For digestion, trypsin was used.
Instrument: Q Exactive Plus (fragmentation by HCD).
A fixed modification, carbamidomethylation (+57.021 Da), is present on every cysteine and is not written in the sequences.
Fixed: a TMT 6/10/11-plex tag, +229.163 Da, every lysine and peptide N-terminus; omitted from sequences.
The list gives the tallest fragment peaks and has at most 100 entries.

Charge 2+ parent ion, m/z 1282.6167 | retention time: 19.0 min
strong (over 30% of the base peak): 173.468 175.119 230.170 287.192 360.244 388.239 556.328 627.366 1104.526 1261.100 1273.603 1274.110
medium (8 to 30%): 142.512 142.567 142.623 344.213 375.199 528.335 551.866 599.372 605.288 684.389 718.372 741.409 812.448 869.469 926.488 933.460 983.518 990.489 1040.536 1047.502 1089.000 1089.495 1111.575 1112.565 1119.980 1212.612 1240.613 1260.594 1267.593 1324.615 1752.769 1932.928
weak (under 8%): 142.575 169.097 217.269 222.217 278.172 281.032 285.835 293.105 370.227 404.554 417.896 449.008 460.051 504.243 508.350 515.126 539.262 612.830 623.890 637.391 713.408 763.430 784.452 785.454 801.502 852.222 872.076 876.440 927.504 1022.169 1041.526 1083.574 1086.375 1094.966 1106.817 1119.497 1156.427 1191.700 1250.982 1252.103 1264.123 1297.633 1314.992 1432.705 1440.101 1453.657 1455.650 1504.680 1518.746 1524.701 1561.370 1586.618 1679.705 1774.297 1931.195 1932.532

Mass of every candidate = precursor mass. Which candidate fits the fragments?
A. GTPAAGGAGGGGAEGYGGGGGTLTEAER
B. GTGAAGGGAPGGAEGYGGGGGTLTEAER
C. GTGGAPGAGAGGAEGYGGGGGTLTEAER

Option A.

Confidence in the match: very strong
Annotation: 169.097 [internal-PA] | 175.119 [y1] | 230.170 [whole tag] | 287.192 [b1] | 360.244 [a2] | 370.227 [b2-18] | 375.199 [y3] | 388.239 [b2] | 504.243 [y4] | 528.335 [a4] | 556.328 [b4] | 599.372 [a5] | 605.288 [y5] | 627.366 [b5] | 684.389 [b6] | 718.372 [y6] | 741.409 [b7] | 784.452 [a8] | 812.448 [b8] | 869.469 [b9] | 876.440 [y8] | 926.488 [b10] | 933.460 [y9] | 983.518 [b11] | 990.489 [y10] | 1040.536 [b12] | 1047.502 [y11] | 1083.574 [a13] | 1089.000 [y26^2] | 1089.495 [y26^2 13C] | 1104.526 [y12] | 1111.575 [b13] | 1212.612 [a14] | 1240.613 [b14] | 1267.593 [y13] | 1273.603 [prec-18^2] | 1274.110 [prec-17^2] | 1297.633 [b15] | 1324.615 [y14] | 1453.657 [y15] | 1524.701 [y16] | 1752.769 [y20]